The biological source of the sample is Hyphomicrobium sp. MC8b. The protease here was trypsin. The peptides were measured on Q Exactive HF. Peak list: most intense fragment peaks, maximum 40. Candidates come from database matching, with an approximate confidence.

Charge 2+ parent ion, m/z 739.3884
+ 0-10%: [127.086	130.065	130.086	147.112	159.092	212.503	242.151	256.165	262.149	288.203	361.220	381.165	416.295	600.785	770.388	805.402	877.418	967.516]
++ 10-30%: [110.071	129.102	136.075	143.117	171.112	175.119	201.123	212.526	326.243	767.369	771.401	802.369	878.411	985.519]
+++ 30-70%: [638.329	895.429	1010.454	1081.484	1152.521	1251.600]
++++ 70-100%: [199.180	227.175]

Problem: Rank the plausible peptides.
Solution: LIVAADQEGGYVSR (0.99)

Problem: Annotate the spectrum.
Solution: Imm-Y at 136.075, VA-CO internal at 143.117, VA internal at 171.112, y1+ at 175.119, a2+ at 199.180, b2+ at 227.175, VAA internal at 242.151, y2+ at 262.149, b3+ at 326.243, y3+ at 361.220, y6+ at 638.329, y7+ at 767.369, y8-H2O+ at 877.418, y8-NH3+ at 878.411, y8+ at 895.429, y9+ at 1010.454, y10+ at 1081.484, y11+ at 1152.521, y12+ at 1251.600